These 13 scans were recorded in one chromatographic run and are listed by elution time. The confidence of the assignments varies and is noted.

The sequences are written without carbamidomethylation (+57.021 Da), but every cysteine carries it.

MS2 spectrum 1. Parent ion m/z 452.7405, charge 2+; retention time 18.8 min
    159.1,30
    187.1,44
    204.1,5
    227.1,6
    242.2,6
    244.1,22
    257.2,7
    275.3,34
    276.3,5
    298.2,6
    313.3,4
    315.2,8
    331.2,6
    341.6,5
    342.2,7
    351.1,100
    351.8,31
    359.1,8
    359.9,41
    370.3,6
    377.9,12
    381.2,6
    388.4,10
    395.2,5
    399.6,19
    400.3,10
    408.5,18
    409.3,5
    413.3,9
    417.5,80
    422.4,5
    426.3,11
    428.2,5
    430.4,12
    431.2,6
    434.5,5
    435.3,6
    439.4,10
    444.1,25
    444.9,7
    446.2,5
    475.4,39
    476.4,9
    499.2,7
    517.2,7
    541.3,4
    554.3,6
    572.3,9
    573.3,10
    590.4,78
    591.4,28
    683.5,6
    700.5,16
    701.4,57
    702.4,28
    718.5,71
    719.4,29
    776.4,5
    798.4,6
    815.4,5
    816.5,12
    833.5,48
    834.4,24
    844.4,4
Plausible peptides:
1. ADQDSIKK: high, 99%
Marked peaks: 417.5 is y7++, 590.4 is y5, 718.5 is y6, 701.4 is y6-NH3, 833.5 is y7, 187.1 is b2, 359.9 is y6++, 475.4 is y4, 275.3 is y2, 159.1 is a2, 719.4 is y6 M+1, 591.4 is y5 M+1, 702.4 is y6-NH3 M+1, 444.1 is parent-H2O++, 834.4 is y7 M+1, 700.5 is y6-H2O, 816.5 is y7-NH3, 388.4 is y3, 573.3 is y5-NH3, 476.4 is y4 M+1, 572.3 is y5-H2O, 315.2 is b3, 517.2 is b5, 499.2 is b5-H2O, 257.2 is y2-H2O, 298.2 is b3-NH3, 370.3 is y3-H2O, 815.4 is y7-H2O

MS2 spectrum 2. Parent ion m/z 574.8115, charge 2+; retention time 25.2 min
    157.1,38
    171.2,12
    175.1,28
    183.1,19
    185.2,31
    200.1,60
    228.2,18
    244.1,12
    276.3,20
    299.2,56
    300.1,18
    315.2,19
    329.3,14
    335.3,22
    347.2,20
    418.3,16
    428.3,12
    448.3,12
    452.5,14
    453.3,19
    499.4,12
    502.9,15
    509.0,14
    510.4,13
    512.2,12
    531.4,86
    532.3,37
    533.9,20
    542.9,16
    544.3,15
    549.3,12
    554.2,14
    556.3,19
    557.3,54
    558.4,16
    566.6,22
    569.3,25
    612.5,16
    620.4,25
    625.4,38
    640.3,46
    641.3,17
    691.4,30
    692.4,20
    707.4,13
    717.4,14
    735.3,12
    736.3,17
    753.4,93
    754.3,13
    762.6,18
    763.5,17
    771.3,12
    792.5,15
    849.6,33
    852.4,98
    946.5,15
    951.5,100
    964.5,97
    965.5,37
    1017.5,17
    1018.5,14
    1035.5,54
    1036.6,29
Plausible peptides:
1. IADGTAATISTK: high, 99%
Marked peaks: 964.5 is y10, 531.4 is y5-H2O, 1035.5 is y11, 157.1 is a2, 965.5 is y10 M+1, 532.3 is y5-H2O M+1, 849.6 is y9, 185.2 is b2, 691.4 is y7, 1036.6 is y11 M+1, 620.4 is y6, 335.3 is y3, 792.5 is y8, 946.5 is y10-H2O, 329.3 is a4, 448.3 is y4, 549.3 is y5

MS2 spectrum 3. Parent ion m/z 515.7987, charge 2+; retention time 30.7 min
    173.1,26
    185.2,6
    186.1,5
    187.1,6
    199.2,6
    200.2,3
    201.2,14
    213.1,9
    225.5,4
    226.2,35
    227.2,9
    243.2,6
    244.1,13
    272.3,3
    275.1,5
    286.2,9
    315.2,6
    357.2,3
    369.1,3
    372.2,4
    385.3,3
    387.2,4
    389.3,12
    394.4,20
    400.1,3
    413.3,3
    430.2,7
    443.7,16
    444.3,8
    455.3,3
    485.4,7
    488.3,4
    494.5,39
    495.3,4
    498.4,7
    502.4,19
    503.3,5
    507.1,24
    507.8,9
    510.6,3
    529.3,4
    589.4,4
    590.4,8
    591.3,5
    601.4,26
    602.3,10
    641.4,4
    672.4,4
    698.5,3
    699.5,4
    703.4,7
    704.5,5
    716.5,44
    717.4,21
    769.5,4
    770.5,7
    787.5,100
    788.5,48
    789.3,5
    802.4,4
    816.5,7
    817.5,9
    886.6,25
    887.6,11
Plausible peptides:
1. (carb)-TVADVLNKK: fairly high, 85%
Marked peaks: 787.5 is y7, 788.5 is y7 M+1, 716.5 is y6, 226.2 is b2-H2O, 601.4 is y5, 886.6 is y8, 507.1 is parent-H2O++, 717.4 is y6 M+1, 394.4 is y7++, 502.4 is y4, 244.1 is b2, 389.3 is y3, 887.6 is y8 M+1, 602.3 is y5 M+1, 485.4 is y4-NH3, 770.5 is y7-NH3, 430.2 is b4, 315.2 is b3, 275.1 is y2, 503.3 is y4 M+1, 372.2 is y3-NH3, 529.3 is b5, 699.5 is y6-NH3, 769.5 is y7-H2O, 698.5 is y6-H2O

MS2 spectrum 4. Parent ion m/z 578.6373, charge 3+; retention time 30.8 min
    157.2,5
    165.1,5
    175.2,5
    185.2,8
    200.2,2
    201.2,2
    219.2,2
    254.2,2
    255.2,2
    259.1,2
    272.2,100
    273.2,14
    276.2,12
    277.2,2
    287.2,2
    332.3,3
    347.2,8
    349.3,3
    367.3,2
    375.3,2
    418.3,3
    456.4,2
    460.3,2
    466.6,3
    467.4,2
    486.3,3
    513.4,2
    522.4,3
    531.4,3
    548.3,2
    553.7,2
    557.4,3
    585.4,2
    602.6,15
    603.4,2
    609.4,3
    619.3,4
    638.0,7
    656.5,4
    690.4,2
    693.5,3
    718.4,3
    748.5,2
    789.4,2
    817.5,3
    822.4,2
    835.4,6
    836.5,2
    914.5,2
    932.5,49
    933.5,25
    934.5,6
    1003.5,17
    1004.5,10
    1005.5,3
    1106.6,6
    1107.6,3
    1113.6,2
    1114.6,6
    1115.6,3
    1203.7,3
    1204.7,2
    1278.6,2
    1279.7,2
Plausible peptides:
1. LAFQAPPESHAVVDPR: high, 99%
Marked peaks: 272.2 is y2, 602.6 is y11++, 185.2 is b2, 638.0 is y12++, 1106.6 is y10, 175.2 is y1, 656.5 is y6, 1107.6 is y10 M+1, 332.3 is b3, 1203.7 is y11, 531.4 is b5, 486.3 is y4, 255.2 is y2-NH3, 460.3 is b4, 1204.7 is y11 M+1, 585.4 is y5

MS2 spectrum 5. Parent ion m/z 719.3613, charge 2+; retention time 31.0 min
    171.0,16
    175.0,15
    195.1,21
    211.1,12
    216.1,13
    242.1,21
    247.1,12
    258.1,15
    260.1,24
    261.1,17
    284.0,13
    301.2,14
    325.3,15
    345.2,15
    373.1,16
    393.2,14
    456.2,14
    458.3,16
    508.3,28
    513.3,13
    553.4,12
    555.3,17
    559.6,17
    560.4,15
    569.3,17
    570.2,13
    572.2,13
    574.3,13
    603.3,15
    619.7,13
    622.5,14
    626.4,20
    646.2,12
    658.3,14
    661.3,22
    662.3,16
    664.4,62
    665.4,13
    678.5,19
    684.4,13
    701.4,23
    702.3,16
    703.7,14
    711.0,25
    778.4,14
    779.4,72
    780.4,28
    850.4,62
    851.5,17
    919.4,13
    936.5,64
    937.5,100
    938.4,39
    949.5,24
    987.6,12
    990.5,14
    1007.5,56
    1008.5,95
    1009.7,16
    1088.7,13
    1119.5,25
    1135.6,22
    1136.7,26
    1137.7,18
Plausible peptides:
1. GLMQASAN(deam)GVYVAR: high, 98%
Marked peaks: 937.5 is y9, 1008.5 is y10, 779.4 is y7, 664.4 is y6, 850.4 is y8, 938.4 is y9 M+1, 780.4 is y7 M+1, 508.3 is y4, 1136.7 is y11, 1119.5 is y11-NH3, 1137.7 is y11 M+1, 851.5 is y8 M+1, 1009.7 is y10 M+1, 171.0 is b2, 345.2 is y3, 175.0 is y1, 990.5 is y10-H2O, 665.4 is y6 M+1

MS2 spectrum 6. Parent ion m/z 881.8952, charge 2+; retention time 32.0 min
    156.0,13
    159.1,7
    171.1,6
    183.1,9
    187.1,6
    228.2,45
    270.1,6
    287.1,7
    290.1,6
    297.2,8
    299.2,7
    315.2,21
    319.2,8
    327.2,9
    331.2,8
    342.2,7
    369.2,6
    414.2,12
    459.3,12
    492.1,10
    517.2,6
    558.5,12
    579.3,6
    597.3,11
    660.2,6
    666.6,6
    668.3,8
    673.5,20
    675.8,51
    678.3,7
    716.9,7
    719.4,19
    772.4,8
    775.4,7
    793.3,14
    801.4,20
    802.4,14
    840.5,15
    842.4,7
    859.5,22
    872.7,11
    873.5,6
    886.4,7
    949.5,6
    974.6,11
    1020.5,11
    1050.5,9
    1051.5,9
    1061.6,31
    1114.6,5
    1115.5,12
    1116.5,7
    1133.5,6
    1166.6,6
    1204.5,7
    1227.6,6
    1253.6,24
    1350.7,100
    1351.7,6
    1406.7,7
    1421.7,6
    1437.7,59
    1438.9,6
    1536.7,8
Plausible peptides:
1. TQTHEAFAVESGYWH: medium, 80%
Marked peaks: 156.0 is y1, 597.3 is b5, 872.7 is parent-H2O++, 668.3 is b6, 331.2 is b3, 159.1 is W immonium, 342.2 is y2, 716.9 is y12++, 886.4 is b8, 579.3 is b5-H2O, 1421.7 is b13, 1166.6 is y10, 1114.6 is b10

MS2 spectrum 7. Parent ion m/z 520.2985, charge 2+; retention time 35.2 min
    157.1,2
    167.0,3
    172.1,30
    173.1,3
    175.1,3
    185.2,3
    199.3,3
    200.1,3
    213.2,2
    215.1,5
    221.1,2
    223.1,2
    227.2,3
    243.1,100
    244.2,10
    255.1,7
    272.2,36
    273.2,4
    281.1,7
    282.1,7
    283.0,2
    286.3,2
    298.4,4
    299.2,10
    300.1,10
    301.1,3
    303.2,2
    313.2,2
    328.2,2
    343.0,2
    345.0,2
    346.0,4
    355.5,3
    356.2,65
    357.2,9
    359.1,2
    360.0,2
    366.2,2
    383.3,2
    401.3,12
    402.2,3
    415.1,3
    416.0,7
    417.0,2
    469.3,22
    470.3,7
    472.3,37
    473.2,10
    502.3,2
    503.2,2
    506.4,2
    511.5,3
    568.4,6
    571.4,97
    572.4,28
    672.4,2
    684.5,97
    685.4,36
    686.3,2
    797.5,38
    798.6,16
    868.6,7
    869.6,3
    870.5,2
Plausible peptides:
1. (carb)-GAALIVAEPR: fairly high, 90%
Marked peaks: 243.1 is b3, 571.4 is y5, 684.5 is y6, 356.2 is b4, 797.5 is y7, 472.3 is y4, 685.4 is y6 M+1, 272.2 is y2, 172.1 is b2, 572.4 is y5 M+1, 469.3 is b5, 798.6 is y7 M+1, 401.3 is y3, 473.2 is y4 M+1, 357.2 is b4 M+1, 255.1 is y2-NH3, 868.6 is y8, 568.4 is b6, 215.1 is a3, 869.6 is y8 M+1, 175.1 is y1, 402.2 is y3 M+1, 383.3 is y3-H2O, 328.2 is a4, 286.3 is y5++

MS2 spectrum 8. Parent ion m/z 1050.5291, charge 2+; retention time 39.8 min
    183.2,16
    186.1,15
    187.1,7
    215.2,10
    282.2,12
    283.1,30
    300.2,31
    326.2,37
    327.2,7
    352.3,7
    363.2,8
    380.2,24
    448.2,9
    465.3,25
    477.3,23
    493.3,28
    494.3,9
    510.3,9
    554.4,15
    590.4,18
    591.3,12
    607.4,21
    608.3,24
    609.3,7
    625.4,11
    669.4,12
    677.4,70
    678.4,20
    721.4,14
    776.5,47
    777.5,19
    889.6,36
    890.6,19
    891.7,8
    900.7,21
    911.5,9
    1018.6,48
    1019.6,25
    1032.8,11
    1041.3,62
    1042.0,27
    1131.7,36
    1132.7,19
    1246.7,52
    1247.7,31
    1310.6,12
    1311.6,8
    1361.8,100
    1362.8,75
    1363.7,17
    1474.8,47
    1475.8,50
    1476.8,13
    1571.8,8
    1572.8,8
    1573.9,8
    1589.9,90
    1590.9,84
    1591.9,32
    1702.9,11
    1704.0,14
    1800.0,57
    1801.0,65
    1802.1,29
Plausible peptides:
1. QGNPIDIDDLEIVSLNTSR as its M+1 isotope: medium, 80%
Marked peaks: 1361.8 is y12, 1589.9 is y14, 1590.9 is y14 M+1, 1362.8 is y12 M+1, 677.4 is y6, 1801.0 is y16 M+1, 1041.3 is parent-H2O++, 1800.0 is y16, 1246.7 is y11, 1475.8 is y13 M+1, 1018.6 is y9, 1474.8 is y13, 776.5 is y7, 889.6 is y8, 1131.7 is y10, 300.2 is b3, 1247.7 is y11 M+1, 283.1 is b3-NH3, 493.3 is b5-NH3, 1019.6 is y9 M+1, 608.3 is b6-NH3, 380.2 is b4-NH3, 477.3 is y4, 900.7 is y16++, 607.4 is b6-H2O, 678.4 is y6 M+1, 1132.7 is y10 M+1, 890.6 is y8 M+1, 777.5 is y7 M+1, 590.4 is y5, 186.1 is b2, 721.4 is b7-NH3, 1704.0 is y15 M+1, 282.2 is b3-H2O, 1702.9 is y15, 625.4 is b6, 494.3 is b5-NH3 M+1, 510.3 is b5, 363.2 is y3, 1571.8 is y14-H2O, 609.3 is b6-NH3 M+1

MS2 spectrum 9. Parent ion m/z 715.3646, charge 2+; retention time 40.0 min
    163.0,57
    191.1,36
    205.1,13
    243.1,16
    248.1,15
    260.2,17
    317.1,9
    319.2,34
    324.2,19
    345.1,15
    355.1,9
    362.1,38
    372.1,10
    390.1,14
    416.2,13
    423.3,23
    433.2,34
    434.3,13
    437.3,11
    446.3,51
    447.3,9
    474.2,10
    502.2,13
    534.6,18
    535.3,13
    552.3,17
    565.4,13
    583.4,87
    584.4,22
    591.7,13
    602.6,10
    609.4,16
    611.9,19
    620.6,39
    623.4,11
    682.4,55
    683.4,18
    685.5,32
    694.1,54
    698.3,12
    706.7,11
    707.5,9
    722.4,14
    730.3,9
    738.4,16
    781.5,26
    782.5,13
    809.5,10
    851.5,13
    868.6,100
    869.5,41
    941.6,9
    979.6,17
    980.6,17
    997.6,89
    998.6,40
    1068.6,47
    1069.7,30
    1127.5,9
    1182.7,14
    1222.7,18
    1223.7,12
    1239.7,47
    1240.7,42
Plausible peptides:
1. (carb)-FGNAESVVHWLK: fairly high, 85%
Marked peaks: 868.6 is y7, 997.6 is y8, 583.4 is y4, 163.0 is a1, 682.4 is y5, 446.3 is y3, 1239.7 is y11, 1068.6 is y9, 1240.7 is y11 M+1, 869.5 is y7 M+1, 998.6 is y8 M+1, 620.6 is y11++, 362.1 is b3, 191.1 is b1, 433.2 is b4, 1069.7 is y9 M+1, 781.5 is y6, 584.4 is y4 M+1, 683.4 is y5 M+1, 1222.7 is y11-NH3, 980.6 is y8-NH3, 260.2 is y2, 979.6 is y8-H2O, 345.1 is b3-NH3, 248.1 is b2, 1182.7 is y10, 851.5 is y7-NH3, 434.3 is b4 M+1, 782.5 is y6 M+1, 416.2 is b4-NH3, 565.4 is y4-H2O, 1223.7 is y11-NH3 M+1, 730.3 is b7-H2O, 447.3 is y3 M+1

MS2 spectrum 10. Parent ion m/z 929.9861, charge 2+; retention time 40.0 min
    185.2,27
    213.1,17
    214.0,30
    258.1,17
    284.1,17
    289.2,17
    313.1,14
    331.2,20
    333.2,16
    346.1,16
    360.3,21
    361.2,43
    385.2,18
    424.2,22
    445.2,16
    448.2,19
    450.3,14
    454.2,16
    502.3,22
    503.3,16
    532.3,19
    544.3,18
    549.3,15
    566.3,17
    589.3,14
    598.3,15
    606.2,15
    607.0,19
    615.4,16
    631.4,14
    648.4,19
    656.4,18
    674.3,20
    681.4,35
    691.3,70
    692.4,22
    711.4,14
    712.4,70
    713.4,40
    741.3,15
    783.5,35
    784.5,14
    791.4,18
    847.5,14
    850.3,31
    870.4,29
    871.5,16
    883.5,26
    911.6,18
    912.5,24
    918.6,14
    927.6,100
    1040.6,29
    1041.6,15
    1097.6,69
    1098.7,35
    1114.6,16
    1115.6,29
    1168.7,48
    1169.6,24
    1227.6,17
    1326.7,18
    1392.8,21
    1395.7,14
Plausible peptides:
1. (carb)-GIFSNEAGLGSAPIAAAAAK: fairly high, 85%
Marked peaks: 927.6 is y11, 691.3 is b6, 712.4 is y8, 1097.6 is y13, 1168.7 is y14, 361.2 is b3, 713.4 is y8 M+1, 1098.7 is y13 M+1, 783.5 is y9, 214.0 is b2, 1040.6 is y12, 870.4 is y10, 1169.6 is y14 M+1, 692.4 is b6 M+1, 502.3 is y6, 360.3 is y4, 674.3 is b6-NH3, 448.2 is b4, 791.4 is a8, 544.3 is b5-H2O, 1227.6 is b13-NH3, 289.2 is y3, 615.4 is y7, 871.5 is y10 M+1, 333.2 is a3, 1041.6 is y12 M+1, 549.3 is y13++, 784.5 is y9 M+1

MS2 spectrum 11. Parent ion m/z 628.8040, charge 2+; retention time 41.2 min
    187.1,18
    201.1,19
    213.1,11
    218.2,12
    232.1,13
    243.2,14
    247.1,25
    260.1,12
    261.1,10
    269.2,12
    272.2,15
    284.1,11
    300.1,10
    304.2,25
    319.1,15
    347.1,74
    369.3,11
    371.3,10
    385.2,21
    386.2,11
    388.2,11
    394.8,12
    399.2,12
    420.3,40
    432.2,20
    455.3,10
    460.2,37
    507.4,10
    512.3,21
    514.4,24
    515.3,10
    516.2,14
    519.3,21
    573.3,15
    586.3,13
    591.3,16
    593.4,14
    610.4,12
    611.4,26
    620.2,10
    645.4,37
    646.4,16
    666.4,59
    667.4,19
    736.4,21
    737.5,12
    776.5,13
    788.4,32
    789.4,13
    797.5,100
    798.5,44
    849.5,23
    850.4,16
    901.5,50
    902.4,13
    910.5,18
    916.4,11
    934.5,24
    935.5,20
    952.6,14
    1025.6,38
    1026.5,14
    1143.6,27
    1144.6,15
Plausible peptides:
1. (carb)-GMDIMFVTTAK: medium, 80%
Marked peaks: 797.5 is y7, 347.1 is b3, 666.4 is y6, 798.5 is y7 M+1, 420.3 is y4, 1025.6 is y9, 460.2 is b4, 519.3 is y5, 432.2 is a4, 667.4 is y6 M+1, 201.1 is y2-NH3, 910.5 is y8, 591.3 is b5, 319.1 is a3 or y3, 573.3 is b5-H2O, 1026.5 is y9 M+1, 232.1 is b2, 399.2 is y7++, 218.2 is y2

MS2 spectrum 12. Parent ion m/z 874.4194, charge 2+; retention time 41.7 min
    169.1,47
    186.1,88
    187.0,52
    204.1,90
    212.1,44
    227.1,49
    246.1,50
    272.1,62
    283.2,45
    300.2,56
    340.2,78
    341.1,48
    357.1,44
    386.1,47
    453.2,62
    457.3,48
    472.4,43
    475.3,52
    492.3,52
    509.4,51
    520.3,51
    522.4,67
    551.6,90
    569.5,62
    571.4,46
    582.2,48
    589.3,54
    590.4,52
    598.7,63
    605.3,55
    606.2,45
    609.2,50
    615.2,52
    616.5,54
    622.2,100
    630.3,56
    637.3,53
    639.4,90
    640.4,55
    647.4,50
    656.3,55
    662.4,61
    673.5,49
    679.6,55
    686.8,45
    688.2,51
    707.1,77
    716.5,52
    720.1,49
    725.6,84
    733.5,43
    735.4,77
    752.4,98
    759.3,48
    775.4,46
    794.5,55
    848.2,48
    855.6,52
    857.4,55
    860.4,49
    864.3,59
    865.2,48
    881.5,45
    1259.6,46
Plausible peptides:
1. GQNPELIEMFNTGLAN: high, 99%
Marked peaks: 752.4 is b7, 204.1 is y2, 639.4 is b6, 186.1 is b2, 272.1 is a3, 300.2 is b3, 589.3 is y6, 475.3 is y5, 169.1 is b2-NH3, 881.5 is b8

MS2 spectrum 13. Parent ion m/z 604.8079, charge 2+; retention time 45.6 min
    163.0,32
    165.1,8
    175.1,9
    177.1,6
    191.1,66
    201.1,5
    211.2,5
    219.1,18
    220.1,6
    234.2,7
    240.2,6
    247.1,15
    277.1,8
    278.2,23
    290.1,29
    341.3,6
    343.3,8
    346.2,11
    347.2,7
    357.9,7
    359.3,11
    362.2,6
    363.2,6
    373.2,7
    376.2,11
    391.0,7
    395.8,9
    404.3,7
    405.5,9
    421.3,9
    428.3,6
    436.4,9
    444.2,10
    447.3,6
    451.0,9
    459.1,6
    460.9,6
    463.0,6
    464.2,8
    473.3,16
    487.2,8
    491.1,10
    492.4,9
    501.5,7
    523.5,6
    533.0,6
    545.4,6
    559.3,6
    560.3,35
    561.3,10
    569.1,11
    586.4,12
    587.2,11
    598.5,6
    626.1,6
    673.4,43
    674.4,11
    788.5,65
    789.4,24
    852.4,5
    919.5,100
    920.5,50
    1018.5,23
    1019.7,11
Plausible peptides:
1. (carb)-FVMDISNALR: fairly high, 90%
Marked peaks: 919.5 is y8, 191.1 is b1, 788.5 is y7, 920.5 is y8 M+1, 673.4 is y6, 560.3 is y5, 163.0 is a1, 290.1 is b2, 789.4 is y7 M+1, 1018.5 is y9, 473.3 is y4, 1019.7 is y9 M+1, 674.4 is y6 M+1, 359.3 is y3, 561.3 is y5 M+1, 175.1 is y1, 421.3 is b3, 341.3 is y3-H2O

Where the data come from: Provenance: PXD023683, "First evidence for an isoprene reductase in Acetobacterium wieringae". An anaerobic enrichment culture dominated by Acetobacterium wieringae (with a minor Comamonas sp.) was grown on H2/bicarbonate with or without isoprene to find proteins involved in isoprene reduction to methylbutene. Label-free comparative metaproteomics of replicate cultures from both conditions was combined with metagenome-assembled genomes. Conditions of this sample: organism: enrichment culture (Acetobacterium wieringae and Comamonas sp.); material: cells; medium: H2/bicarbonate minimal medium; treatment: isoprene; time: 10 days. Proteolytic enzyme: trypsin. MS/MS on Orbitrap Fusion Lumos, fragmentation by HCD. MS2 resolution: low (0.5 m/z tolerance).